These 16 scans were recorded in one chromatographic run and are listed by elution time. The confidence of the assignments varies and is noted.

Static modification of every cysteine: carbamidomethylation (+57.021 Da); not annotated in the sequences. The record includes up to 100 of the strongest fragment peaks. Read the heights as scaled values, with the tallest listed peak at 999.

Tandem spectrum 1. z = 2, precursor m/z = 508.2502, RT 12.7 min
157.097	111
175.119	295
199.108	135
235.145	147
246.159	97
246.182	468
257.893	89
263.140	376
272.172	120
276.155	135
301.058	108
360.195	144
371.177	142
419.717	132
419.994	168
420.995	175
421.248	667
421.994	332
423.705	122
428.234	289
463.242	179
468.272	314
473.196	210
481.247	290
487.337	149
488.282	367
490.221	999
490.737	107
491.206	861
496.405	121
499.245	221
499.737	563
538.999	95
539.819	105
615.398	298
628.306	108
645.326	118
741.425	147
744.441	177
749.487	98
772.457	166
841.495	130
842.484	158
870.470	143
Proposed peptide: CPICGRPR, very weak, 30% / CPLCGRPR, very weak, 30%
I/L variants: identical fragment masses.
Labelled peaks (best match): 175.12 (y1) | 272.17 (y2) | 371.18 (b3) | 419.72 (y7-NH3^2+) | 428.23 (y7^2+) | 468.27 (y4-NH3) | 499.25 (p-H2O^2+) | 499.74 (p-NH3^2+) | 628.31 (y5-NH3) | 645.33 (y5)
Probable co-eluting peptide: GDPEQIKAR/2 at m/z 507.27, with 487.34 (y4) | 615.40 (y5) | 744.44 (y6) | 841.50 (y7)

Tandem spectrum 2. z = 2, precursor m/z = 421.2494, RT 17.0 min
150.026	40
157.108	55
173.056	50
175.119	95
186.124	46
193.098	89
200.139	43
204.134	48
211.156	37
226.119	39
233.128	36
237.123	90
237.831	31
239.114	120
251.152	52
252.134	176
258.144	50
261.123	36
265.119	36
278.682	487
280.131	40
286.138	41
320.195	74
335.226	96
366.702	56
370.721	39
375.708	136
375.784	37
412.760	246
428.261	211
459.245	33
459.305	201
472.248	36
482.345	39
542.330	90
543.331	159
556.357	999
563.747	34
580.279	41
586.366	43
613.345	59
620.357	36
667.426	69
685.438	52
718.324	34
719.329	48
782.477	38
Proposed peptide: unknown

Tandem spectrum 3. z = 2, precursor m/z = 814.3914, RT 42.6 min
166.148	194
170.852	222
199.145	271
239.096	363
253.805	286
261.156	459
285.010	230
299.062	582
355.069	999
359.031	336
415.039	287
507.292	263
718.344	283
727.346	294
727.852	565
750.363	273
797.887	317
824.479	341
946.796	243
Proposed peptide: no reliable match

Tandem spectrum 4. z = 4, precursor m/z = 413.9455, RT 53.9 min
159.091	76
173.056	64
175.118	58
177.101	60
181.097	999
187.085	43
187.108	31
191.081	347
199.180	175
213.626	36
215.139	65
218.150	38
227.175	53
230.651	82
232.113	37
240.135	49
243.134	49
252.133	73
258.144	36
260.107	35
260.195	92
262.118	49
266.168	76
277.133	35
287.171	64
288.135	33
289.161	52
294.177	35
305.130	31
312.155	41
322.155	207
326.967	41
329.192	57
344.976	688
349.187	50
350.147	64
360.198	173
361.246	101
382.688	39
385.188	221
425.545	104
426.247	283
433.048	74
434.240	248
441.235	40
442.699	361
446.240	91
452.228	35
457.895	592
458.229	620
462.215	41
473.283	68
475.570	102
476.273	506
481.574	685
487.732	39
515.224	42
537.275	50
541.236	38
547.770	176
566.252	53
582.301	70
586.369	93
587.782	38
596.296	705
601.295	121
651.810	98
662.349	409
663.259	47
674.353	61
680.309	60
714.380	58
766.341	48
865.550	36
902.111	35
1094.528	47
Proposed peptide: not identified

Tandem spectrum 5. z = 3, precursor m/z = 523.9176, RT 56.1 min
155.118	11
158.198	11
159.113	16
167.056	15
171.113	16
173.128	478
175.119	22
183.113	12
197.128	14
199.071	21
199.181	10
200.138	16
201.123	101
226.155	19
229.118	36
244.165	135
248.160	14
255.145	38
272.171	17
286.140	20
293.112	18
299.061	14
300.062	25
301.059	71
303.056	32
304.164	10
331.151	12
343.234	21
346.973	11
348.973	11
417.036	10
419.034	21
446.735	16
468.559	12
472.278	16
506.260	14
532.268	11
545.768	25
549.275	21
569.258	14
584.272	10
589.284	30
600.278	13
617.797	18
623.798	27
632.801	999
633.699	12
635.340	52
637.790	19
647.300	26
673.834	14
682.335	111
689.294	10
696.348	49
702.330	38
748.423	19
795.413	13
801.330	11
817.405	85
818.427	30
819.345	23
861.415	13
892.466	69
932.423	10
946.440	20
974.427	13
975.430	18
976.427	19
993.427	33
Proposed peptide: unidentified

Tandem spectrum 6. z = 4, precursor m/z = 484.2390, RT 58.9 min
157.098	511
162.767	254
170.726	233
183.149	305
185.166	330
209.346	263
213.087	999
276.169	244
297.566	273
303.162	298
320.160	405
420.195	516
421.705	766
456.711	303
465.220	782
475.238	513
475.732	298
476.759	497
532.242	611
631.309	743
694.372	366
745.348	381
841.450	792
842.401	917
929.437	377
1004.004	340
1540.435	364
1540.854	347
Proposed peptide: no reliable match

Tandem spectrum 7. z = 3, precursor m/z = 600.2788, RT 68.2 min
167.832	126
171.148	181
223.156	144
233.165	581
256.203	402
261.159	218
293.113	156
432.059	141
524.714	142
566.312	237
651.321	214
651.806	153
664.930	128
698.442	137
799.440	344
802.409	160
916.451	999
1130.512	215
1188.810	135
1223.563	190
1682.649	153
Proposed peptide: no confident match

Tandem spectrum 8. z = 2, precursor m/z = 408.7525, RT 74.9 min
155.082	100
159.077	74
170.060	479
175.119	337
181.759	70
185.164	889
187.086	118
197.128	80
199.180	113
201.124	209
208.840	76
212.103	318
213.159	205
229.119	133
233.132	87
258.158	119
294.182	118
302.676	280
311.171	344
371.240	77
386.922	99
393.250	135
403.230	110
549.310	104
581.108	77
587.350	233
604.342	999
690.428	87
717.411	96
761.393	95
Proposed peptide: unidentified

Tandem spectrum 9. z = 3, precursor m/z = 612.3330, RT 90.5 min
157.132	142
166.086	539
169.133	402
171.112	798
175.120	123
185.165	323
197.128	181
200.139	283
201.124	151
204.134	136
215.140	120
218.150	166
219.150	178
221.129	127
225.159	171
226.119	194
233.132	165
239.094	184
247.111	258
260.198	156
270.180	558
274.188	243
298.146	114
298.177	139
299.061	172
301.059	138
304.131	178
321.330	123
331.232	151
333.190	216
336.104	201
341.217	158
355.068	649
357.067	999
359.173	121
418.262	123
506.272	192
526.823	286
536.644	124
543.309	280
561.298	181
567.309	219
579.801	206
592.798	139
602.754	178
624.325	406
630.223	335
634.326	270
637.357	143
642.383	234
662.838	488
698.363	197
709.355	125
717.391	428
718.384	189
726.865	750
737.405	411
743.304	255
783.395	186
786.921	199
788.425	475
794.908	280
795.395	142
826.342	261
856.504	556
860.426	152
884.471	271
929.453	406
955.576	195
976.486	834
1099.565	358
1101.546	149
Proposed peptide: unassigned

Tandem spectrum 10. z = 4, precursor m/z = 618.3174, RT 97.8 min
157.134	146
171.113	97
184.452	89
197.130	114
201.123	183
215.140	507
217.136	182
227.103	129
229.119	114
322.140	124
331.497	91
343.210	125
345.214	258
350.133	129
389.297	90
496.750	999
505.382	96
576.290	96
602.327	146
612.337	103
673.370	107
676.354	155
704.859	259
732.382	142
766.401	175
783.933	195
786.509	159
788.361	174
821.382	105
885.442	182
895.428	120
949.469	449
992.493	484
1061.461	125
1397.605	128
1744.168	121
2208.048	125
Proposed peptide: KIVSDAYGDIGLSGGSAFSGKDPTK, strong, 90%
Chemical formula: C108H172N28O38
Precursor mass error: +0.7 ppm
Cleavages seen: 6 of 24
Labelled peaks: 345.21 (y3) | 576.29 (y12^2+) | 676.35 (y14^2+) | 704.86 (y15^2+) | 732.38 (y7) | 949.47 (b9)

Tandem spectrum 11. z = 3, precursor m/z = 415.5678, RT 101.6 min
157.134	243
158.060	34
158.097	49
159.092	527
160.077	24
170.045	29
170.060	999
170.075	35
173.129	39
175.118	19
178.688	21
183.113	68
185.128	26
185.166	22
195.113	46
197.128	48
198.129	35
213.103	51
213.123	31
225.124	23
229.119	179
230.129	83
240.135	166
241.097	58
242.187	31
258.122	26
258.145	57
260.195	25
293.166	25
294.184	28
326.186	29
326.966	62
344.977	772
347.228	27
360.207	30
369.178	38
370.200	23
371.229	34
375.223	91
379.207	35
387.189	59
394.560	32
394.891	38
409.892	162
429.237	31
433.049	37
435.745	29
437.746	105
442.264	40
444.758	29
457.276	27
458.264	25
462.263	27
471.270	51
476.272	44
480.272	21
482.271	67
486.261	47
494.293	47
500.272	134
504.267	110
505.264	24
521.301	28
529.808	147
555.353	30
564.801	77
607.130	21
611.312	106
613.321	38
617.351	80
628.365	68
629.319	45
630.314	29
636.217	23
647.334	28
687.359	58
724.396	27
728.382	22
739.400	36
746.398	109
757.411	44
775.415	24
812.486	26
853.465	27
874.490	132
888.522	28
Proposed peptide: WAIKELEKEV, very strong, 99%
Chemical formula: C58H93N13O17
Precursor mass error: +0.3 ppm
Cleavages seen: 7 of 9
Labelled peaks: 159.09 (immonium W) | 229.12 (y2-H2O) | 230.13 (a2) | 258.12 (b2) | 369.18 (int EKE-H2O) | 371.23 (int IKE) | 375.22 (y3) | 387.19 (int EKE) | 409.89 (p-NH3^3+) | 429.24 (y7-NH3^2+) | 435.75 (b7^2+) | 437.75 (y7^2+) | 442.26 (int AIKE) | 482.27 (b4-NH3) | 486.26 (y4-H2O) | 494.29 (y8^2+) | 500.27 (int KELE) | 504.27 (y4) | 521.30 (y9-NH3^2+) | 529.81 (y9^2+) | 611.31 (b5-NH3) | 617.35 (y5) | 724.40 (b6-NH3) | 728.38 (y6-H2O) | 746.40 (y6) | 874.49 (y7)

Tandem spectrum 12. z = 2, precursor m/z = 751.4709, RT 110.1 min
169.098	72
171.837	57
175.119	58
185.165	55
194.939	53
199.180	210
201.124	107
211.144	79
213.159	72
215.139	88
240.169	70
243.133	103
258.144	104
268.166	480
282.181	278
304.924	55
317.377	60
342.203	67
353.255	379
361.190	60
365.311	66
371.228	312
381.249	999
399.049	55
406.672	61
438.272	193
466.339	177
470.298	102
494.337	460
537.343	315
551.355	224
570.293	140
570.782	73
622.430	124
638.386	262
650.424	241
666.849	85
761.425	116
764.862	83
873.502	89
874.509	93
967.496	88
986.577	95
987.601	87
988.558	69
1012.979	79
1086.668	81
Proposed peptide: no peptide assigned

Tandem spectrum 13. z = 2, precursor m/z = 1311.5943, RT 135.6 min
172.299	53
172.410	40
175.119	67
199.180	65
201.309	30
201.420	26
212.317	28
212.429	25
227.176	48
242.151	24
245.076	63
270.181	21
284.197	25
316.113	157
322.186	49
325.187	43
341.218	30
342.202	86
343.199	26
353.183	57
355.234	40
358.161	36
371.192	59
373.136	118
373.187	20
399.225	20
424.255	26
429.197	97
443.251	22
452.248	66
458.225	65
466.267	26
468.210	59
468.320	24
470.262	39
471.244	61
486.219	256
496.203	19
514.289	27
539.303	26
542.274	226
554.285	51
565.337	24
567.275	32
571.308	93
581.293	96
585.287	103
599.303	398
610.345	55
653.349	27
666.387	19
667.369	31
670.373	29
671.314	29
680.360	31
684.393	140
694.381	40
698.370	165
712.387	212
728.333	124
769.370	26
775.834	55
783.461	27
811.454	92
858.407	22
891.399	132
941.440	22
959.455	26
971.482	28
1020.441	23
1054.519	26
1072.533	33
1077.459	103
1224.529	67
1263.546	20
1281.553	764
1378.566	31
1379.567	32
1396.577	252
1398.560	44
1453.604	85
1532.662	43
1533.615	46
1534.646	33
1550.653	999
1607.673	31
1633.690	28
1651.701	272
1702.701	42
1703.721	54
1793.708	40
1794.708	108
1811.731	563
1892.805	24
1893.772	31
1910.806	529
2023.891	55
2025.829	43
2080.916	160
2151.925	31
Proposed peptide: no peptide assigned

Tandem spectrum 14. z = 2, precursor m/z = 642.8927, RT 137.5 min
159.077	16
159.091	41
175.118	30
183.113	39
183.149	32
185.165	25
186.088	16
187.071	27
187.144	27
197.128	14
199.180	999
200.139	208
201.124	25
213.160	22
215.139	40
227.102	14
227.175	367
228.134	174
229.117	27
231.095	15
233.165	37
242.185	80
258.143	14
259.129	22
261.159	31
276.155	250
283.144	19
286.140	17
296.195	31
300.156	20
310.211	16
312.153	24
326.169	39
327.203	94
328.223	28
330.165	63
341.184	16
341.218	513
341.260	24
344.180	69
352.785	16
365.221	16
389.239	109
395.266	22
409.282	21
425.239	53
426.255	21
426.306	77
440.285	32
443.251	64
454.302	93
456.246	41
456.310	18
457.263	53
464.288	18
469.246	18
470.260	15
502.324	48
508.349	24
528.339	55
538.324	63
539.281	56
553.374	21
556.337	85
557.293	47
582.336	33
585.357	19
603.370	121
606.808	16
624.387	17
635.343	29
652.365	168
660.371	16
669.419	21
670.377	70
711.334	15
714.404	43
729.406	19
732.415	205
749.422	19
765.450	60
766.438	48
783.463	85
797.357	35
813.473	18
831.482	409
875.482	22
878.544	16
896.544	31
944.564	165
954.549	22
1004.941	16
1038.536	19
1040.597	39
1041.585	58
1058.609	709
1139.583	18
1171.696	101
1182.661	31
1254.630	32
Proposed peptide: unidentified

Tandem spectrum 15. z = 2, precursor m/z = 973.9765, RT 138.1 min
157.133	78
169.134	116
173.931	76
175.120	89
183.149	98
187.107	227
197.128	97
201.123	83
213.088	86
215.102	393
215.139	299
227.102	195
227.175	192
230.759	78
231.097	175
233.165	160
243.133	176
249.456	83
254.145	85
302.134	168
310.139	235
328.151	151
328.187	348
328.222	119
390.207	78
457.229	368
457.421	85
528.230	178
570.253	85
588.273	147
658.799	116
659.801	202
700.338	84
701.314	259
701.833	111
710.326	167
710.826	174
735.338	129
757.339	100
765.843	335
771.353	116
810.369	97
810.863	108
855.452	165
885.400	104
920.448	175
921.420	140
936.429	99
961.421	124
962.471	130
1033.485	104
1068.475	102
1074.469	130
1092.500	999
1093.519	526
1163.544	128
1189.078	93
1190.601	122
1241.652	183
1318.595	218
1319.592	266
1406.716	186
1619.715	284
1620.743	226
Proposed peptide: not identified

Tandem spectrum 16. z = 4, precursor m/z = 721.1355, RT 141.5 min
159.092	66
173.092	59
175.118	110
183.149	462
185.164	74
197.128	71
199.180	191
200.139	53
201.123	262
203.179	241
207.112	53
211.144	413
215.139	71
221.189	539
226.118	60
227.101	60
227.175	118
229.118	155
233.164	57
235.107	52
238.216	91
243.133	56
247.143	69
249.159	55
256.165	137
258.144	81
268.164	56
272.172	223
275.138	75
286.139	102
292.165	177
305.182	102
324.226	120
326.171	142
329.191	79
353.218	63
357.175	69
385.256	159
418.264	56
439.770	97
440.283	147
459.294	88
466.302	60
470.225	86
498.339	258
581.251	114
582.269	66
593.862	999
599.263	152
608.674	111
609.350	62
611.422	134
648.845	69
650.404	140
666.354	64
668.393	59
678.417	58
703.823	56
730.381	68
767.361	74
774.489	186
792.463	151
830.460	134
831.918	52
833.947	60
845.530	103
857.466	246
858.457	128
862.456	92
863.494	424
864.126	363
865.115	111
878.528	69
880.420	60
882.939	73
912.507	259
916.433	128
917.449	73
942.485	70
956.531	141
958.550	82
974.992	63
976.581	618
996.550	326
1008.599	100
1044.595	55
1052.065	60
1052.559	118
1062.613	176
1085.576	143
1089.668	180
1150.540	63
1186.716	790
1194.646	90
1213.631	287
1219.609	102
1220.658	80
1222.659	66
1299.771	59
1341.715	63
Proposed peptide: YKPEDKEPAPQDLADLLKDLLENVK, weak, 45%
Labelled peaks: 275.14 (b2-NH3) | 292.17 (b2) | 608.67 (y16^3+) | 830.46 (y7) | 864.13 (y23^3+) | 912.51 (y16^2+) | 958.55 (y8) | 996.55 (y18^2+) | 1052.07 (y19-H2O^2+) | 1052.56 (y19-NH3^2+)

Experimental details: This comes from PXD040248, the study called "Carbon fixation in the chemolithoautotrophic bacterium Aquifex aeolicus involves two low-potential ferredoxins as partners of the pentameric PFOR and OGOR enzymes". Species: Aquifex aeolicus. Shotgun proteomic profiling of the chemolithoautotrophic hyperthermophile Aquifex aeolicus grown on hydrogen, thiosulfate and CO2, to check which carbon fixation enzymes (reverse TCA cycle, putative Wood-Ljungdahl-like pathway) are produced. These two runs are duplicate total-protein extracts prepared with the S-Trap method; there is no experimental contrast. Sample details: strain: VF5; material: cells; medium: SME mineral medium with H2/CO2 and thiosulfate; time: late exponential phase; extract: soluble fraction. Enzyme: trypsin. Recorded with HCD fragmentation (instrument: Q Exactive).